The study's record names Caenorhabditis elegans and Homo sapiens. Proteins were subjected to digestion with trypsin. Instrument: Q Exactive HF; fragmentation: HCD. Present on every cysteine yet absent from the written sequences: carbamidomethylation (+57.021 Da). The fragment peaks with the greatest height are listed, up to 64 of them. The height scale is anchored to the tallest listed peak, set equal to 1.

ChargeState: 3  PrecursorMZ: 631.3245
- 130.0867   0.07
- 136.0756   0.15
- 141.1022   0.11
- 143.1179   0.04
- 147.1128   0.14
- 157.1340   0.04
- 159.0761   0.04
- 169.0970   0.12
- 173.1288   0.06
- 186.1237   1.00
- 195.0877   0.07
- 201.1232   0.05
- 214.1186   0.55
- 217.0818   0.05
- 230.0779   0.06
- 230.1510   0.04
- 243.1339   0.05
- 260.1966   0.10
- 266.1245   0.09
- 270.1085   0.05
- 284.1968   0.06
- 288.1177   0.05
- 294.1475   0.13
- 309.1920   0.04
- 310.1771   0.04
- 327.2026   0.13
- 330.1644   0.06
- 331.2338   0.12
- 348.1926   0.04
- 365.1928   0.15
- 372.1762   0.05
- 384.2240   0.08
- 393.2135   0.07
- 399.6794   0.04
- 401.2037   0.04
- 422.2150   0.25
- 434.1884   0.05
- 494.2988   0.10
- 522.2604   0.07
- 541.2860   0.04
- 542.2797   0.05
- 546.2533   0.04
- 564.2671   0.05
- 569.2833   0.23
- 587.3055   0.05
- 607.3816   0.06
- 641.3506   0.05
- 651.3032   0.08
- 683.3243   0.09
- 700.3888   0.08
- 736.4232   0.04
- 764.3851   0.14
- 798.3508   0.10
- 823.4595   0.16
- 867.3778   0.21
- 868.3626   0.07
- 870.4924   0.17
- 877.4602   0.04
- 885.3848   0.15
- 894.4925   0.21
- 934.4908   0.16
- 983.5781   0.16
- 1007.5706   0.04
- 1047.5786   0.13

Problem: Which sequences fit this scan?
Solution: HGAVGFNDSLASELYALK
Probability correct: 99%

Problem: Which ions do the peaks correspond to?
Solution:
y1-17 130.0867
imm. Y 136.0756
y1 147.1128
internal-AS 159.0761
internal-SL-28 173.1288
b2 195.0877
internal-SL 201.1232
internal-SE 217.0818
internal-ND 230.0779
internal-EL 243.1339
y2 260.1966
b3 266.1245
internal-ASE-18 270.1085
internal-ASE 288.1177
internal-SEL 330.1644
y3 331.2338
internal-LYA 348.1926
b4 365.1928
b8(2+) 399.6794
internal-LASE 401.2037
b5 422.2150
b9-18(2+) 434.1884
y4 494.2988
a6 541.2860
b6 569.2833
y5 607.3816
b7 683.3243
y6 736.4232
y14(2+) 764.3851
b8 798.3508
y7 823.4595
b9-18 867.3778
b9-17 868.3626
y8-17 877.4602
b9 885.3848
y8 894.4925
y9 1007.5706
Looks chimeric with: NVLGIIEEVM(+15.99)K [z=2] - b2 214.1186, y2 294.1475, b3 327.2026, b4 384.2240, y3 393.2135, y4 522.2604, y5 651.3032, y8 934.4908, y9 1047.5786